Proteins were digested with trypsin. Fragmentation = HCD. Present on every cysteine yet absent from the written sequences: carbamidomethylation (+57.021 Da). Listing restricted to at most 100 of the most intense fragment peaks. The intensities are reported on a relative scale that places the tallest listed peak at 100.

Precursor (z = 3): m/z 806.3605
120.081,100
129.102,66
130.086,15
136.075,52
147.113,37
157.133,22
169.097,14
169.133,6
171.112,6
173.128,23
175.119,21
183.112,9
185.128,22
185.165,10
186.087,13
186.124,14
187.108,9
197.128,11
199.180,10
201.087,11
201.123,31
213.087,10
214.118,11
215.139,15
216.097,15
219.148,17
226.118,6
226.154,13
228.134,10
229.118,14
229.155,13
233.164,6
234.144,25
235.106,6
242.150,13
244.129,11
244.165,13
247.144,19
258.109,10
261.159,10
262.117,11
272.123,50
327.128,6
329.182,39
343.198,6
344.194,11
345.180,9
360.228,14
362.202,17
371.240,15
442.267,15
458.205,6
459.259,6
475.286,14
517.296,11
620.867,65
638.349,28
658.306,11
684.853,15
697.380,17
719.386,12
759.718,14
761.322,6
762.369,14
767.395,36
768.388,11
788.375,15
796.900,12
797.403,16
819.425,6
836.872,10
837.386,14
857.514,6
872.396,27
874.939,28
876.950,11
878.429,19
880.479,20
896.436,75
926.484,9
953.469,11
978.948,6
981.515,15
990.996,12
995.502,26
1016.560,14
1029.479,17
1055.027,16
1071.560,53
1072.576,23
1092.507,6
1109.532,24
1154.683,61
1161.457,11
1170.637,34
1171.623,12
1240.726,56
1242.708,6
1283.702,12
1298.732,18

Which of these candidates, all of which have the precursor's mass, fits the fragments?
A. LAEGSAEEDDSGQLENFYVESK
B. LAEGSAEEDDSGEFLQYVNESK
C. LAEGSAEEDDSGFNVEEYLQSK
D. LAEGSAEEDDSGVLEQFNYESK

C
b and y ions matched in the spectrum: 5 for A, 5 for B, 12 for C and 5 for D.

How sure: 99%
What each peak is:
m/z 147.113: y1 +K
m/z 234.144: y2 +S
m/z 362.202: y3 +Q
m/z 475.286: y4 +L
m/z 638.349: y5 +Y
m/z 767.395: y6 +E
m/z 896.436: y7 +E
m/z 995.502: y8 +V
m/z 1109.532: y9 +N
m/z 185.128: b2 +LA
m/z 658.306: b7
m/z 1161.457: b12
m/z 129.102: y1-H2O
m/z 130.086: y1-NH3
m/z 344.194: y3-H2O
m/z 345.180: y3-NH3
m/z 878.429: y7-H2O
m/z 1092.507: y9-NH3
m/z 157.133: a2
m/z 216.097: internal GSA
m/z 258.109: internal AEG
m/z 329.182: internal LQS
m/z 120.081: Imm-F
m/z 136.075: Imm-Y